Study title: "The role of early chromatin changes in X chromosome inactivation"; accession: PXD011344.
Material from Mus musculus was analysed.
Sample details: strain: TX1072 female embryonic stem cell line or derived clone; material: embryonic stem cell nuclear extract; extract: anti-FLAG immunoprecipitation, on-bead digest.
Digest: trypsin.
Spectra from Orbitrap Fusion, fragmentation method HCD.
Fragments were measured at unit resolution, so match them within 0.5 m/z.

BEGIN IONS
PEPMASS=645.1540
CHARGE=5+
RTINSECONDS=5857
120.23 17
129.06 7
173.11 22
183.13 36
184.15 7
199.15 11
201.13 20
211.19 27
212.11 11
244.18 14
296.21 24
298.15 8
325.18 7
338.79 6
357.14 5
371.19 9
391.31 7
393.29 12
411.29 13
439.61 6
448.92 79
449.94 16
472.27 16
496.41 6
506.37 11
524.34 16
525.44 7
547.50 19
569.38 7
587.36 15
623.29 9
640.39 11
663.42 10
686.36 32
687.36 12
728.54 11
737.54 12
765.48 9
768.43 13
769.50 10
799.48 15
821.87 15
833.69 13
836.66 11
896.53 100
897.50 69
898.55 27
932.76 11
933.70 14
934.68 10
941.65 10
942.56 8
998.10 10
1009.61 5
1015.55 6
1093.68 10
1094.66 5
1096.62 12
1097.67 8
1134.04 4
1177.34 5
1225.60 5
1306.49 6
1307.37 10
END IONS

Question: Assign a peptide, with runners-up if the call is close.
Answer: ISLPLPTFSSLNLRETNLESLPLVDTHSK (confidence 0.99)

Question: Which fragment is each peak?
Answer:
896.53 → y8
448.92 → y8++
897.50 → y8 13C
183.13 → b2-H2O
686.36 → y6
296.21 → b3-H2O
173.11 → a2
201.13 → b2
120.23 → imm(F)
524.34 → b5
472.27 → y4
587.36 → y5
799.48 → y7
933.70 → b17-H2O++
768.43 → y14-H2O++
411.29 → b4
1096.62 → y10
687.36 → y6 13C
393.29 → b4-H2O
506.37 → b5-H2O
371.19 → y3
1097.67 → y10 13C
525.44 → b5 13C
129.06 → y1-H2O
569.38 → y5-H2O
496.41 → a5
1015.55 → a10
1009.61 → y9
1177.34 → y21++
1225.60 → y11
1134.04 → y20++

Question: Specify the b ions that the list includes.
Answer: b2, b4 and b5.

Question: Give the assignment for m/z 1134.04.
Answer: m/z 1134.04 is assigned as y20++, that is, the last 20 residues (SLNLRETNLESLPLVDTHSK), charge 2+.

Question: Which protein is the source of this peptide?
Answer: Vimentin (Vim, P20152), residues 411 to 439.